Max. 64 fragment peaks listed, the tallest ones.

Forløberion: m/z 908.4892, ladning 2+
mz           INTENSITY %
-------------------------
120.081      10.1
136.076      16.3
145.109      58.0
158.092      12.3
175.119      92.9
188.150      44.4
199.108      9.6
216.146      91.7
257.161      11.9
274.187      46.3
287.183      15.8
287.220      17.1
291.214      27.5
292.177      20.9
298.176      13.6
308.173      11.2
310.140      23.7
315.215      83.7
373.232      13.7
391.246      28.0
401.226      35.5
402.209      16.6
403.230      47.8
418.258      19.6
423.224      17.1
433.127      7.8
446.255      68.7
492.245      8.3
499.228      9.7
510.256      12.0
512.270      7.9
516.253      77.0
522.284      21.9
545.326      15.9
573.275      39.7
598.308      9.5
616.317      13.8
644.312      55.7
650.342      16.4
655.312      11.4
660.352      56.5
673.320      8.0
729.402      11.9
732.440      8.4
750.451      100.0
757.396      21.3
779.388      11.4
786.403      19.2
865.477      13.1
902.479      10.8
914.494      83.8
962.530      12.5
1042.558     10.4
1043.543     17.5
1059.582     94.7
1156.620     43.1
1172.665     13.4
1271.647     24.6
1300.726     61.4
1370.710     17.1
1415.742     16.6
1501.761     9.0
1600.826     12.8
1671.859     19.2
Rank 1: (itraq4)-AVMVDLEPTVVDEVR - 99%
PTMs: an iTRAQ 4-plex tag on the N-terminus; Molecular formula: C76[13C]3H134N19[15N]O26S; Theoretical neutral mass: 1814.9570 Da; Error: +3.8 ppm; Protein: Tubulin alpha-8 chain (Tuba8, Q9JJZ2); Protein's organism: Mus musculus; Residues whose order the peaks leave open: P8-D12
What each peak is: 145.109 [cleaved tag] | 158.092 [y1-NH3] | 175.119 [y1] | 188.150 [a1] | 199.108 [internal PT] | 216.146 [b1] | 257.161 [y2-NH3] | 274.187 [y2] | 287.220 [a2] | 298.176 [internal PTV] | 315.215 [b2] | 403.230 [y3] | 418.258 [a3] | 446.255 [b3] | 512.270 [internal PTVVD] | 545.326 [b4] | 660.352 [b5] | 902.479 [b7] | 914.494 [y8] | 1043.543 [y9] | 1156.620 [y10] | 1271.647 [y11] | 1370.710 [y12] | 1501.761 [y13] | 1600.826 [y14]

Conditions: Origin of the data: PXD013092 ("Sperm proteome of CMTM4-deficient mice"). The sample was obtained from Mus musculus. The sample: material: sperm; itraq mix: Cmtm4 knockout and wild type. Digestion of the proteins employed trypsin. Instrument of acquisition: Q Exactive.